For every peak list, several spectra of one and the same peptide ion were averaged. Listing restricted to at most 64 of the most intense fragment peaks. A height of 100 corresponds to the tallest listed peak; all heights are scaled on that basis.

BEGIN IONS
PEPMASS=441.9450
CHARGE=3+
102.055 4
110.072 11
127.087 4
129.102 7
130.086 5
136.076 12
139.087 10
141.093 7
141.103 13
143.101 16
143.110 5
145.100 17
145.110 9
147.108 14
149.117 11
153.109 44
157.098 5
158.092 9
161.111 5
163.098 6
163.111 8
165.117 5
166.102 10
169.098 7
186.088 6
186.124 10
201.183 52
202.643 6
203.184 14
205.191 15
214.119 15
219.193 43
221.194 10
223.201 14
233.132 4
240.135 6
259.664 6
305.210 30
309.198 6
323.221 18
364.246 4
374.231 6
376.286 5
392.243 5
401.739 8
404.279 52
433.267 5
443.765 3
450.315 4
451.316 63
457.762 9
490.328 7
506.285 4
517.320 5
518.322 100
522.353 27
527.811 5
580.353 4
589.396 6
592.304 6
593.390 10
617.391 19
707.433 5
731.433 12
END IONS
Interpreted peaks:
ion	m/z
whole tag	305.210
a1	376.286
b1	404.279
y1	451.316
a2	490.328
b2	518.322
y2	522.353
a3	589.396
y3	593.390
b3	617.391
y4	707.433
b4	731.433
ID: [+304.2054]-VNVNAAK[+304.2054]
Confidence in the match: secure
Calculated mass: 1322.8132 Da; Intensity explained: 39%; Taxon: Escherichia coli

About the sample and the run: The sample was prepared from Escherichia coli. Peptide fragmentation: HCD.